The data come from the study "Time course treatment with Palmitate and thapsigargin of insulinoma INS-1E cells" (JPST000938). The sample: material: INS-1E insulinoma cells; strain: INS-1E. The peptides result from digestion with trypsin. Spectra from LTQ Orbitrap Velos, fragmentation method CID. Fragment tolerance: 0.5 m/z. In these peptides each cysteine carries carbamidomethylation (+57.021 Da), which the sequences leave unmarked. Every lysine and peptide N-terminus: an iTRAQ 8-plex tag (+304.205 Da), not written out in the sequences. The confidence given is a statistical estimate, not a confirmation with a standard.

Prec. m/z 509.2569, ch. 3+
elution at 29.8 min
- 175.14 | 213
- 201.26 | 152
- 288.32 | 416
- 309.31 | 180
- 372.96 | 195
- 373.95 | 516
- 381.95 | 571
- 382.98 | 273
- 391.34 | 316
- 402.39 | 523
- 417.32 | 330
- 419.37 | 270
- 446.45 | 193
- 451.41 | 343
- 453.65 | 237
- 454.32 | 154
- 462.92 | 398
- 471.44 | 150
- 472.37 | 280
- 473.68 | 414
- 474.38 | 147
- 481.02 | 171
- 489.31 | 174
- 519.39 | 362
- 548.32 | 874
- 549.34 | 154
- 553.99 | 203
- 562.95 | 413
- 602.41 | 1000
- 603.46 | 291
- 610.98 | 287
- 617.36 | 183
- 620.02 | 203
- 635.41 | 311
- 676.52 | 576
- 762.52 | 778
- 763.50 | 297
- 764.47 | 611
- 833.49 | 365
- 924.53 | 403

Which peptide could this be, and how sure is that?
NESECLSNIR (firm, 99%)

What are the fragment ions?
175.14 is y1 | 288.32 is y2 | 402.39 is y3 | 489.31 is y4 | 602.41 is y5 | 762.52 is y6 | 381.95 is y6^2 | 446.45 is y7^2 | 419.37 is b1 | 548.32 is b2 | 635.41 is b3 | 764.47 is b4 | 924.53 is b5 | 462.92 is b5^2 | 519.39 is b6^2 | 562.95 is b7^2 | 620.02 is b8^2 | 676.52 is b9^2 | 471.44 is y4-18 | 472.37 is y4-17 | 372.96 is y6-18^2 | 481.02 is y8-18^2 | 617.36 is b3-18 | 553.99 is b7-18^2 | 610.98 is b8-18^2 | 391.34 is a1 | 549.34 is b2 isotope | 603.46 is y5 isotope | 763.50 is y6 isotope

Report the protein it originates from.
Rho guanine nucleotide exchange factor 7 (Arhgef7, A0A8I6AP31, Rattus norvegicus), residues 130 to 139.

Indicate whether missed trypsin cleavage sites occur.
None were missed.

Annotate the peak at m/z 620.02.
m/z 620.02 is identified as b8^2, representing the first 8 residues (NESECLSN), charge 2+.